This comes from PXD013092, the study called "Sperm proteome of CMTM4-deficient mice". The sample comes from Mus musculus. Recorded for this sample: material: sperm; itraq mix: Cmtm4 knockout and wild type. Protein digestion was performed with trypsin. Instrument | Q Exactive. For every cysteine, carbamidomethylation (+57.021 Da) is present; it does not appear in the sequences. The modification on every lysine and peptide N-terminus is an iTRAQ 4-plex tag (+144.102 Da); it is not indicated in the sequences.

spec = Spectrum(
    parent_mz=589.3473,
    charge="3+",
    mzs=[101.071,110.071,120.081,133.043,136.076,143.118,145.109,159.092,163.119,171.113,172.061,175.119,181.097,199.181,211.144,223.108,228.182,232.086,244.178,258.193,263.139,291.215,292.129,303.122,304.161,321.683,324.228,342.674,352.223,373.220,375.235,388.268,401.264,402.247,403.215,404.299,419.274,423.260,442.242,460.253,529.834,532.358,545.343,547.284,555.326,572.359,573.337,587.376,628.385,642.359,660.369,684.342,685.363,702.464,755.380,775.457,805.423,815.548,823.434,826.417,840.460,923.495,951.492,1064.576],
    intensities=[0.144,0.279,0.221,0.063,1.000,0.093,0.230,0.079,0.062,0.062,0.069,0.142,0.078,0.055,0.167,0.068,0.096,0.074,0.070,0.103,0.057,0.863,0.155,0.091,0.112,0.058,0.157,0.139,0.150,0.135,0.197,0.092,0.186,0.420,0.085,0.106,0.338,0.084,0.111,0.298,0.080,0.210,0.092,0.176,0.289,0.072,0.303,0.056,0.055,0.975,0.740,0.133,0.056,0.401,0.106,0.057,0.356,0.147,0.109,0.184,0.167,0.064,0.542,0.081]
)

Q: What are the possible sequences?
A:
#1 VESLSYQLLGLQK | 99%

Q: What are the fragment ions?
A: 101.071 [imm Q], 136.076 [imm Y], 143.118 [LG-28 internal], 145.109 [intact tag], 171.113 [LG internal], 244.178 [b1], 291.215 [y1], 292.129 [YQ internal], 373.220 [b2], 401.264 [y2-18], 402.247 [y2-17], 419.274 [y2], 442.242 [b3-18], 460.253 [b3], 532.358 [y3], 545.343 [a4], 555.326 [b4-18], 572.359 [y4-17], 573.337 [b4], 642.359 [b5-18], 660.369 [b5], 702.464 [y5], 805.423 [b6-18], 815.548 [y6], 823.434 [b6], 923.495 [a7], 951.492 [b7], 1064.576 [b8]

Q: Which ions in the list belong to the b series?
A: b1, b2, b3, b4, b5, b6, b7 and b8.